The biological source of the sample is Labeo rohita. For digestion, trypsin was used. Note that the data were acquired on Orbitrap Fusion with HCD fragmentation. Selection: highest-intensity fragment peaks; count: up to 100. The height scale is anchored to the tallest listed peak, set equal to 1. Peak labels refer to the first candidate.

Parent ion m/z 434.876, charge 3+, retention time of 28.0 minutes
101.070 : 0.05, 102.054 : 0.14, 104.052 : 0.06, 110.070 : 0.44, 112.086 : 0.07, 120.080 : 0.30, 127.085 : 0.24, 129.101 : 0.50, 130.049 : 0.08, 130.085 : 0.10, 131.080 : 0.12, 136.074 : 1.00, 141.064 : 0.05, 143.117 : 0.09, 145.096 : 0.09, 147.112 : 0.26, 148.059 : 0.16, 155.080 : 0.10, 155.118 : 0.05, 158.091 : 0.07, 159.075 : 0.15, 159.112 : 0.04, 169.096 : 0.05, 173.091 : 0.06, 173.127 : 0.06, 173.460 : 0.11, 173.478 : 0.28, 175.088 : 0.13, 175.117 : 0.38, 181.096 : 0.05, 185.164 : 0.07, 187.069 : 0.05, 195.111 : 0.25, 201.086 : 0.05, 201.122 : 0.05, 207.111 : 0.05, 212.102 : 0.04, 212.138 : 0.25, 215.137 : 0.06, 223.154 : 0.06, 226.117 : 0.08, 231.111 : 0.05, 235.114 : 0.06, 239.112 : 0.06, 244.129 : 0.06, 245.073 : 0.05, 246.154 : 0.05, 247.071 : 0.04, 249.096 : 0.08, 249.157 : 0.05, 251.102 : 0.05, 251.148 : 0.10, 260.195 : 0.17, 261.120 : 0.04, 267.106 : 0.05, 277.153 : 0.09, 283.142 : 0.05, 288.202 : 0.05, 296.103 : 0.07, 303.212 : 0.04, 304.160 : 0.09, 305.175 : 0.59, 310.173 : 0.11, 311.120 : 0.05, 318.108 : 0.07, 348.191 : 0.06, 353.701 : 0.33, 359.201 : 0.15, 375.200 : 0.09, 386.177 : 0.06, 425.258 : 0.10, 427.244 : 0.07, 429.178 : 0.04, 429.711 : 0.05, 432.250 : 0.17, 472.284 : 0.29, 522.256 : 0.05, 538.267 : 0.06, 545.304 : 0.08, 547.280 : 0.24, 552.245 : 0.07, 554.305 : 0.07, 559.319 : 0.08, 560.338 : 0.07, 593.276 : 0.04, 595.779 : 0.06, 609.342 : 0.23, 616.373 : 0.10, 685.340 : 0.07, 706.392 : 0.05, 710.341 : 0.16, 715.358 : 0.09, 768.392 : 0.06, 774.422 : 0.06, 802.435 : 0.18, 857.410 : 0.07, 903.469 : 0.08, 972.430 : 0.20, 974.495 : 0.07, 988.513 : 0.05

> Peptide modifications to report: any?
Negative.

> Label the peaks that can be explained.
imm. E	102.054
imm. M	104.052
imm. R-NH3	112.086
imm. F	120.080
imm. Y	136.074
y1-NH3	158.091
y1	175.117
y2	304.160
internal AMD	318.108
b4-NH3	429.178
y3	432.250
y4	547.280
y8++	552.245
b5	593.276
y5	710.341
y6	857.410
y7	972.430

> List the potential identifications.
KAMDFYDKER
Confidence: secure, 99%
Lower-ranked matches: none close